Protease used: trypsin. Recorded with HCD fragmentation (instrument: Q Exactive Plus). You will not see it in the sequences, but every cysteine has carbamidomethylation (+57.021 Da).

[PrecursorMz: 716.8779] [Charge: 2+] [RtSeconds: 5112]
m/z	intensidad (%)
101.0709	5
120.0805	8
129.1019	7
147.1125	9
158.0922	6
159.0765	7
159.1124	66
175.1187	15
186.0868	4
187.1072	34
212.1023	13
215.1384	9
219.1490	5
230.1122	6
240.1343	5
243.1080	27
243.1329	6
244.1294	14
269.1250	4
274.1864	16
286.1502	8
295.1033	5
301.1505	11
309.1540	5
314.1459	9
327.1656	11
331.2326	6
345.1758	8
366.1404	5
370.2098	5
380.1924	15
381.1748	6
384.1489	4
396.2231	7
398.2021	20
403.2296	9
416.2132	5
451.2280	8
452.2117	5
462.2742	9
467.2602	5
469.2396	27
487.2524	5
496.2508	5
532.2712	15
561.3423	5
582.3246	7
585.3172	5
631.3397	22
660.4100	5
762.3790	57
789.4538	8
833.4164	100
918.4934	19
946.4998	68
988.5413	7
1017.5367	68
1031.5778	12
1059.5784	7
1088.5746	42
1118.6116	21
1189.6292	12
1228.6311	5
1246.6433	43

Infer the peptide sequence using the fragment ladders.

For the precursor at m/z 716.8779 in charge state 2+, the neutral mass is 1431.741 Da.

Here is the y series, read from the C-terminus and starting from water plus a proton (19.018):
y1 175.1187: +156.1009 = R
y2 274.1864: +99.0677 = V
y3 403.2296: +129.0432 = E
y4 532.2712: +129.0416 = E
y5 631.3397: +99.0685 = V
y6 762.3790: +131.0393 = M
y7 833.4164: +71.0374 = A
y8 946.4998: +113.0834 = L/I
y9 1017.5367: +71.0369 = A
y10 1088.5746: +71.0379 = A
y11 1189.6292: +101.0546 = T
y12 1246.6433: +57.0141 = G
MH+ exceeds the last y ion by 186.11, corresponding to a gap that could be S + V

For the b series, read from the N-terminus and start from a proton (1.007):
b2 187.1072: +186.0999 = a gap that could be S + V
b3 244.1294: +57.0222 = G
b4 345.1758: +101.0464 = T
b5 416.2132: +71.0374 = A
b6 487.2524: +71.0392 = A

What the steps support is {186.0999}GTAALAMVEEVR; they leave the rest open. Mass does not tell L from I, so L stands for either.

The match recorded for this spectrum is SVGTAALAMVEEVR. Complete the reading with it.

- SV: calculated 186.100, observed 186.0999
Total: 1431.739 Da calculated, 1431.741 Da from the precursor.

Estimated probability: 0.99
Explained peaks:
* 833.4164 = y7+
* 946.4998 = y8+
* 1017.5367 = y9+
* 159.1124 = a2+
* 762.3790 = y6+
* 1246.6433 = y12+
* 1088.5746 = y10+
* 187.1072 = b2+
* 469.2396 = b6-H2O+
* 631.3397 = y5+
* 398.2021 = b5-H2O+
* 274.1864 = y2+
* 532.2712 = y4+
* 175.1187 = y1+
* 244.1294 = b3+
* 212.1023 = internal GTA-H2O
* 1189.6292 = y11+
* 301.1505 = internal GTAA
* 327.1656 = b4-H2O+
* 403.2296 = y3+
* 345.1758 = b4+
* 582.3246 = b7-H2O+
* 159.0765 = internal GT
* 230.1122 = internal GTA
* 158.0922 = y1-NH3+
* 1228.6311 = y12-H2O+
* 487.2524 = b6+
* 416.2132 = b5+